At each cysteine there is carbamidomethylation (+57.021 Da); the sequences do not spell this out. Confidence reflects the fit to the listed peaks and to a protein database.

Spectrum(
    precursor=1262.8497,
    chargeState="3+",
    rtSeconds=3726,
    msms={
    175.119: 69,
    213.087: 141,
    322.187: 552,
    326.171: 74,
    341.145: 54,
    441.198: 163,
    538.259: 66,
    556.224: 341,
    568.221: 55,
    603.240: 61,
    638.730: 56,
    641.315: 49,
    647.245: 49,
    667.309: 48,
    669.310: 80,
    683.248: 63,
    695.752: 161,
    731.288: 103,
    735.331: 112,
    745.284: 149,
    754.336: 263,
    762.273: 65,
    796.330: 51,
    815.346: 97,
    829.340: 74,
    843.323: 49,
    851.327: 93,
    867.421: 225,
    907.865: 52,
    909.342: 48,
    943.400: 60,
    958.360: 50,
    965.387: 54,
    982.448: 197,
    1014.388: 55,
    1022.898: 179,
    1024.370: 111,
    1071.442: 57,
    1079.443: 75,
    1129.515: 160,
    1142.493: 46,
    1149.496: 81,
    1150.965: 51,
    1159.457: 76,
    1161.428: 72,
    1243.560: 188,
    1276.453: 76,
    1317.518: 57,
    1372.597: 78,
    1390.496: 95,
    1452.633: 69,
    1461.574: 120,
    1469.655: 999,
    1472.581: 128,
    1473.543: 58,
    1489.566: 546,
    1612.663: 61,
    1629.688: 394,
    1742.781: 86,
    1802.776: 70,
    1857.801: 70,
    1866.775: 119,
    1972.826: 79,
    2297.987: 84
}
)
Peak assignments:
  175.119 y1
  322.187 y2
  538.259 y4
  667.309 y5
  754.336 y6
  867.421 y7
  982.448 y8
  1129.515 y9
  1243.560 y10
  1372.597 y11
  1469.655 y12
  735.331 y12^2
  1629.688 y13
  815.346 y13^2
  1742.781 y14
  1857.801 y15
  1972.826 y16
  2297.987 y19
  1149.496 y19^2
  647.245 b6
  762.273 b7
  909.342 b8
  1024.370 b9
  1161.428 b10
  1276.453 b11
  638.730 b11^2
  1390.496 b12
  695.752 b12^2
  1489.566 b13
  745.284 b13^2
  851.327 b15^2
  907.865 b16^2
  965.387 b17^2
  1022.898 b18^2
  1079.443 b19^2
  1159.457 b20^2
  1452.633 y12-17
  1612.663 y13-17
  1014.388 b18-17^2
  1461.574 a13
  213.087 PD internal
  326.171 PDI internal
  341.145 PEN internal
  441.198 PDID internal
  556.224 PDIDD internal
  603.240 PENFD internal
  669.310 PDIDDI internal
Candidates, best first:
1. GDACKDDFDHDNVPDIDDICPENFDISETDFR, very high
PTMs: only the fixed ones
Chemical formula: C158H228N42O63S2
Calculated mass: 3785.5370 Da
Share of listed intensity explained: 86%
Cleavages seen: 24 of 31
Protein match: Thrombospondin-1 (Thbs1, P35441)
Residues: 927-958
Taxon: Mus musculus
Measured neutral mass: 3785.527 Da

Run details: Taxonomy: Mus musculus. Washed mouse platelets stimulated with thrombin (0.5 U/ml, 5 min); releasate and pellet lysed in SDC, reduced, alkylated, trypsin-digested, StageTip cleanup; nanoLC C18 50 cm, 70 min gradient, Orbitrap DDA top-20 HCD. Proteins were cut into peptides with trypsin. Instrument = Q Exactive HF; fragmentation = HCD.